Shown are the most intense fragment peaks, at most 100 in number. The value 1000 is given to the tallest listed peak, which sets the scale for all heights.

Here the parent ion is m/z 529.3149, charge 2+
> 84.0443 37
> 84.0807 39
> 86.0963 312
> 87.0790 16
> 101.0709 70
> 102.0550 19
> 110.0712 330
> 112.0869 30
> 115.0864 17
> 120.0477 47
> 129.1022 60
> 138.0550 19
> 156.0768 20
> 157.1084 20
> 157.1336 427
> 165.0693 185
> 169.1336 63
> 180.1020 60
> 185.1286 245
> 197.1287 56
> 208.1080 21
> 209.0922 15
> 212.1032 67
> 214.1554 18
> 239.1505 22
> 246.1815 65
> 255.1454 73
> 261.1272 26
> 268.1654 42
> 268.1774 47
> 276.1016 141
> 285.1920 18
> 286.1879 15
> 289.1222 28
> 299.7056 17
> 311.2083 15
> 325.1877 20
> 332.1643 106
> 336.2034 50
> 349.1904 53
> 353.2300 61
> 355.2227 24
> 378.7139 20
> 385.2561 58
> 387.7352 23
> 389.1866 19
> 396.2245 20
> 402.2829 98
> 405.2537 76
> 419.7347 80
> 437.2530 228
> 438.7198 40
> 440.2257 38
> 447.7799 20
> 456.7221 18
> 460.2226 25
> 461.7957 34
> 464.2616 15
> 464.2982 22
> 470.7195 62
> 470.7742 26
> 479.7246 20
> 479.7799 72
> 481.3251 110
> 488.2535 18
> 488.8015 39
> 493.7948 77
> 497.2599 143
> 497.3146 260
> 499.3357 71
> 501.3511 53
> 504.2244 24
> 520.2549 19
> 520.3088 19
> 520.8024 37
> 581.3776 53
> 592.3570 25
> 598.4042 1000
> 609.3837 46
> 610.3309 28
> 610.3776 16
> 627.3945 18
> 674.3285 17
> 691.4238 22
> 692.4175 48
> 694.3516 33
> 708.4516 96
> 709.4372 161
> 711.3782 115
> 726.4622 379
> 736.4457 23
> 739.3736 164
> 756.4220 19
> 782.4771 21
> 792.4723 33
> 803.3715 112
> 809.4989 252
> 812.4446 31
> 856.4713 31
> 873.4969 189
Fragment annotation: 84.0443 (imm. Q-NH3) | 84.0807 (imm. K-NH3) | 86.0963 (imm. L/I) | 101.0709 (imm. Q) | 112.0869 (imm. R-NH3) | 157.1336 (a2) | 169.1336 (int(PV-CO)) | 185.1286 (b2) | 197.1287 (int(PV)) | 246.1815 (y2) | 261.1272 (int(LM(ox))) | 268.1654 (b3-CH4SO) | 276.1016 (int(M(ox)Q)) | 299.7056 (y5++) | 325.1877 (int(QPV)) | 332.1643 (b3) | 353.2300 (int(PVR)) | 355.2227 (y6-NH3++) | 385.2561 (y3-NH3) | 389.1866 (int(LM(ox)Q)) | 396.2245 (b4-CH4SO) | 402.2829 (y3) | 405.2537 (y7-CH4SO++) | 437.2530 (y7++) | 460.2226 (b4) | 461.7957 (y8-CH4SO++) | 470.7742 (b8++) | 481.3251 (int(PVRK)) | 493.7948 (y8++) | 497.3146 (parent-CH4SO++) | 501.3511 (y4) | 520.3088 (parent-H2O++) | 520.8024 (parent-NH3++) | 581.3776 (y5-NH3) | 598.4042 (y5) | 709.4372 (y6-NH3) | 726.4622 (y6) | 809.4989 (y7-CH4SO) | 812.4446 (b7) | 856.4713 (y7-NH3) | 873.4969 (y7)
Best hit: ALM(ox)QPVRKV
Certainty: 0.99
Alternatives: nothing close
PTMs: oxidation on M3 | Theoretical neutral mass: 1056.6114 Da | Precursor mass error: +3.6 ppm | Protein: Vacuolar protein sorting-associated protein 4B (VPS4B, O75351) | Species: Homo sapiens | Measured neutral mass: 1056.615 Da | Residues whose order the peaks leave open: none

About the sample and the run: The analysed material came from Homo sapiens. Recorded for this sample: run type: fraction series; strain: SK-N-MC expressing HLA-A*02:01; material: cells; health: Ewing sarcoma; treatment: interferon gamma; dose: 100 IU/mL; time: 24 h; extract: HLA class I peptides (bb7.2 immunoprecipitation); fraction: 4. Protease treatment was omitted before the peptides were measured. The instrument was Orbitrap Fusion, and the fragmentation method was HCD.